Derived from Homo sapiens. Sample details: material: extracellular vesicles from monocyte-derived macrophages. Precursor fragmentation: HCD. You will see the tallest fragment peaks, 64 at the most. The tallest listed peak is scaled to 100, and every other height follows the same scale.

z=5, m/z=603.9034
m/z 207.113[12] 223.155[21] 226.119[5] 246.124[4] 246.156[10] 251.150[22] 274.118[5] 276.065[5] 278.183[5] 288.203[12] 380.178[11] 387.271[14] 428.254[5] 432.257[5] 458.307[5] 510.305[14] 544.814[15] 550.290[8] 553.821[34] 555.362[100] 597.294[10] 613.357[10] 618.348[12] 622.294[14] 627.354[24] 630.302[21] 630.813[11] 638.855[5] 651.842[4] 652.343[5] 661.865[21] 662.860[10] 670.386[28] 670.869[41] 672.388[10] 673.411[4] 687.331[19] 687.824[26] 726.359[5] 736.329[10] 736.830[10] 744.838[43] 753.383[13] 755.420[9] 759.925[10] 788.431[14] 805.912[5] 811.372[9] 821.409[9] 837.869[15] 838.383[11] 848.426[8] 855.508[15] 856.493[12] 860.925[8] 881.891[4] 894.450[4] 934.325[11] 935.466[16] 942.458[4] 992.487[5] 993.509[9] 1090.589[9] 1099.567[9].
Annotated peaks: 555.362 -> y5, 744.838 -> y13++, 670.869 -> b12++, 553.821 -> b10++, 670.386 -> y6, 627.354 -> b11++, 251.150 -> b2, 630.302 -> y11++, 223.155 -> a2, 661.865 -> b12-H2O++, 687.331 -> y12++, 544.814 -> b10-H2O++, 855.508 -> y8, 837.869 -> y14++, 387.271 -> y3, 510.305 -> b9++, 618.348 -> b11-H2O++, 288.203 -> y2, 736.830 -> y13-NH3++ iso1, 736.329 -> y13-NH3++, 821.409 -> b14++, 1099.567 -> y10, 550.290 -> y10++, 428.254 -> y8++, 276.065 -> int. C(+57.02)D, 458.307 -> y4, 278.183 -> y5++, 274.118 -> int. SW, 673.411 -> b6-H2O, 246.124 -> int. SW-CO
Call: HLKKPSQLSSFSWDNC(+57.02)DEGKDPAVIR with an M+1 precursor (fairly confident)
Formula: C131H204N38O42S; Matched intensity: 64%; Backbone bonds with an ion: 15 of 25; Protein's organism: Homo sapiens